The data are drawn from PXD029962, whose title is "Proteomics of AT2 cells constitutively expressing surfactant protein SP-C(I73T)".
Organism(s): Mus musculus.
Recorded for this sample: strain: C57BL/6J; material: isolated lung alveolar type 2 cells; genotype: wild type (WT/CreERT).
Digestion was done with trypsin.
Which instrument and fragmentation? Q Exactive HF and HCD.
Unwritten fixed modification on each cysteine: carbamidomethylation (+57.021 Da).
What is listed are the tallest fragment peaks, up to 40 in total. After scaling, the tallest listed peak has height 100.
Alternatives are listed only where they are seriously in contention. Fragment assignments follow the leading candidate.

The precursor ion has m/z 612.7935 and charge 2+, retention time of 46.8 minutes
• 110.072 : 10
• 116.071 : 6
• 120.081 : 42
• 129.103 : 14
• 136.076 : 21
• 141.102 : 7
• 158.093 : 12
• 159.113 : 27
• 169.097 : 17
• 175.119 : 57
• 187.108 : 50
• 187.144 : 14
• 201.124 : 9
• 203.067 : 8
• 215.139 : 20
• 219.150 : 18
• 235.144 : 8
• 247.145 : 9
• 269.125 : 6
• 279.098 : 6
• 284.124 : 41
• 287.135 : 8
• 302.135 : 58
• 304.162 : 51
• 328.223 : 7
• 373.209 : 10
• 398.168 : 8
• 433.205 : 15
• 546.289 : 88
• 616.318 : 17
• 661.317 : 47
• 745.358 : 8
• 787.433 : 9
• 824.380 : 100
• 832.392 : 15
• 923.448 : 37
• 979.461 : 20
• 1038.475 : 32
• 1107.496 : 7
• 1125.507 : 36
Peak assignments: 175.119 (y1 +R) | 304.162 (y2 +E) | 433.205 (y3 +E) | 546.289 (y4 +I) | 661.317 (y5 +D) | 824.380 (y6 +Y) | 923.448 (y7 +V) | 1038.475 (y8 +D) | 1125.507 (y9 +S) | 187.108 (b2 +VS) | 302.135 (b3 +D) | 158.093 (y1-NH3) | 287.135 (y2-NH3) | 1107.496 (y9-H2O) | 169.097 (b2-H2O) | 284.124 (b3-H2O) | 159.113 (a2) | 203.067 (internal SD) | 279.098 (internal YD) | 136.076 (imm Y)
Peptide call: VSDVYDIEER, 99%
Share of listed intensity explained: 74% | Cleavages seen: 9 of 9 | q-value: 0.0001 | Protein match: Myosin light chain kinase, smooth muscle (Mylk, Q6PDN3) | Position in protein: 1482-1491 | Organism: Mus musculus | Measured neutral mass: 1223.572 Da | Residues whose order the peaks leave open: none